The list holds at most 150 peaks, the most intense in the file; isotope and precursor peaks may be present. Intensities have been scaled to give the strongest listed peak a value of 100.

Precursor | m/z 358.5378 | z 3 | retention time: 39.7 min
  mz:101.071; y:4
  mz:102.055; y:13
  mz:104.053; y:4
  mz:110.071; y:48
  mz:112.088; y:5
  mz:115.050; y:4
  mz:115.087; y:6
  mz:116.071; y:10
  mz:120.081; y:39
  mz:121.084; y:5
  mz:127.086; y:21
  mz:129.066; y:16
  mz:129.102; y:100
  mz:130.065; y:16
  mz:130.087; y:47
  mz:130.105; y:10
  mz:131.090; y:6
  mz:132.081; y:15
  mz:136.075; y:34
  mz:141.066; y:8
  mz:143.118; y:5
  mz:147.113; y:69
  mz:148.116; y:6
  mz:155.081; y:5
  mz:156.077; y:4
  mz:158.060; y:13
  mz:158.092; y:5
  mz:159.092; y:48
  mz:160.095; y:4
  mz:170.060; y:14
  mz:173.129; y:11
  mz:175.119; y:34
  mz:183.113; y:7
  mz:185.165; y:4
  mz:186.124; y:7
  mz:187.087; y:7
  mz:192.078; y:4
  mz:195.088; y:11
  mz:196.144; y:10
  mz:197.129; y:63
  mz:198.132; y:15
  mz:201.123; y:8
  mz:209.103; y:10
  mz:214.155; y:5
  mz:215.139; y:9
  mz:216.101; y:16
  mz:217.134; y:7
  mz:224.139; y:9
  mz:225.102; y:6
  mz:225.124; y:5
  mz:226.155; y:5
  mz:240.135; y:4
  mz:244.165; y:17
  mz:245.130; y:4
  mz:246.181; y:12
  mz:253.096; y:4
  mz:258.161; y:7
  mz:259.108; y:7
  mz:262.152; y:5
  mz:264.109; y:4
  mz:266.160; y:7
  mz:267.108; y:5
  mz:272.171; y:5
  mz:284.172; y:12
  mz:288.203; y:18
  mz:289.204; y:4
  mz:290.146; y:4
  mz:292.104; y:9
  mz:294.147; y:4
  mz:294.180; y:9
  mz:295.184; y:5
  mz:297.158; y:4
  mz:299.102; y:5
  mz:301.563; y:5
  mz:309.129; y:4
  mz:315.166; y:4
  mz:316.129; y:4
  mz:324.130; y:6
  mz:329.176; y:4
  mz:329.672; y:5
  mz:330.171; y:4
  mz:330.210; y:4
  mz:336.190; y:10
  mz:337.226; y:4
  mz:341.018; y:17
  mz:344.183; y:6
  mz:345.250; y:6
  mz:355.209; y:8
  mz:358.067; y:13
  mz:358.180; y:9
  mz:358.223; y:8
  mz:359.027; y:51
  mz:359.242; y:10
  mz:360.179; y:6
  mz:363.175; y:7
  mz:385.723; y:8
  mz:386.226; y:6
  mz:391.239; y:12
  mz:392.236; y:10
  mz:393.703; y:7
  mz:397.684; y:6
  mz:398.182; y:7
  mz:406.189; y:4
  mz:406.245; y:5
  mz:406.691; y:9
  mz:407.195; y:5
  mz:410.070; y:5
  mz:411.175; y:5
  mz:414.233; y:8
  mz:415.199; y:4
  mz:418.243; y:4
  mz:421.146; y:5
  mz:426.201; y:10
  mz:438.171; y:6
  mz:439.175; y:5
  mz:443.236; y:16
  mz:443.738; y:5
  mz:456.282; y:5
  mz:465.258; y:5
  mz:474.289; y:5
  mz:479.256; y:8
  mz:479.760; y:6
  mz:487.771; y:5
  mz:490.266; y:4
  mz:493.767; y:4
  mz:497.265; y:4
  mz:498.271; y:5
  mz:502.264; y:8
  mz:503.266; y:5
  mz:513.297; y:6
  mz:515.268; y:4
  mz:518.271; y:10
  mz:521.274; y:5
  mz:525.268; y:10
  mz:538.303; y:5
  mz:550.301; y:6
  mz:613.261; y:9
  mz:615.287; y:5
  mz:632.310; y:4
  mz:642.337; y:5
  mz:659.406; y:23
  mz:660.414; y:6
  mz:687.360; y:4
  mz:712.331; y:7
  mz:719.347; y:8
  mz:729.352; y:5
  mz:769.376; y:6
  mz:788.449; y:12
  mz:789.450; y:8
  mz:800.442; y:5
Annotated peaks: immonium E 102.055, y1-H2O 129.102, y1-NH3 130.087, y1-H2O isotope 130.105, y1-NH3 isotope 131.090, y1 147.113, y1 isotope 148.116, immonium W 159.092, immonium W isotope 160.095, y3 2+ 173.129, y2 246.181, a2 258.161, EGK internal 315.166, y6 2+ 330.210, y3 345.250, y7-H2O 2+ 385.723, y7-H2O 2+ isotope 386.226, GKEV internal 414.233, b3 415.199, y4-H2O 456.282, y4 474.289, y8-NH3 2+ 479.256, y8-NH3 2+ isotope 479.760, y8 2+ 487.771, y6 659.406, y6 isotope 660.414, b6-NH3 712.331, b6 729.352, y7 788.449, y7 isotope 789.450
Candidate: VWEGKEVVK
Confidence: firm, 99%
Next best: none
Modifications: none | Calculated monoisotopic mass: 1072.5917 Da | Bonds covered: 7 of 8 | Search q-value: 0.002 | Precursor neutral mass: 1072.592 Da | Termini: one end was not made by the enzyme | Order taken from the database: G4-K5

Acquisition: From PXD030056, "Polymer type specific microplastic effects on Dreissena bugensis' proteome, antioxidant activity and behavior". Organism of origin: Dreissena rostriformis bugensis. Sample details: material: digestive gland. The sample was digested using trypsin. The mass spectrometer used for acquisition was Q Exactive HF-X.